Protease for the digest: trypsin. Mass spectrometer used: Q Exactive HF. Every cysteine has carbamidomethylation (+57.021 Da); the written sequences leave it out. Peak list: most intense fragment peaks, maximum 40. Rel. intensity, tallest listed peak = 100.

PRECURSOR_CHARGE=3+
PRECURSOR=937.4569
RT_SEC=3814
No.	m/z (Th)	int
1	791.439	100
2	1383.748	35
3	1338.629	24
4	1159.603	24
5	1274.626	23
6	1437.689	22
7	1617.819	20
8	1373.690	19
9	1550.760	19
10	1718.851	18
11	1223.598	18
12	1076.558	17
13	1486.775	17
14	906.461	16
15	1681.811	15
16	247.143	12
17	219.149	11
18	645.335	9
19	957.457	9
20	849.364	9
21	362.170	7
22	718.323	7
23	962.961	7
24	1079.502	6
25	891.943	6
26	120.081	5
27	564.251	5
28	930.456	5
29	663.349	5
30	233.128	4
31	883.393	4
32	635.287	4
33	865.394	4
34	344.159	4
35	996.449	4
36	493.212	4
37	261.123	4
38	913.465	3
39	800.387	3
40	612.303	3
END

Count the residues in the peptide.
24 residues.

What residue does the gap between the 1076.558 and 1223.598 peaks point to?
Peak-to-peak difference 147.040; matches methionine (M) with oxidation, residue mass 147.035.

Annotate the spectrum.
120.08 = imm(F), 219.15 = a2, 233.13 = PY-28 internal, 247.14 = b2, 261.12 = PY internal, 344.16 = PYT-18 internal, 362.17 = PYT internal, 612.30 = y10^2+, 645.34 = PYRID internal, 791.44 = y6, 891.94 = y15^2+, 906.46 = y7, 957.46 = b8, 962.96 = y17^2+, 1076.56 = y9, 1159.60 = y10-64, 1223.60 = y10, 1274.63 = y11-64, 1338.63 = y11, 1373.69 = b12, 1437.69 = y12, 1486.78 = y13-64, 1550.76 = y13, 1617.82 = y14-64, 1681.81 = y14

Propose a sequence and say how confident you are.
VFFPYTMAATMLVDM(ox)GIDPYRIDK
How sure: high

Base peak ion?
m/z 791.439: y6, the last 6 residues (PYRIDK), charge 1+.

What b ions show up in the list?
b2, b8 and b12.

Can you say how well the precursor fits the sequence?
m/z (calc) = 937.4582; error = -1.4 ppm.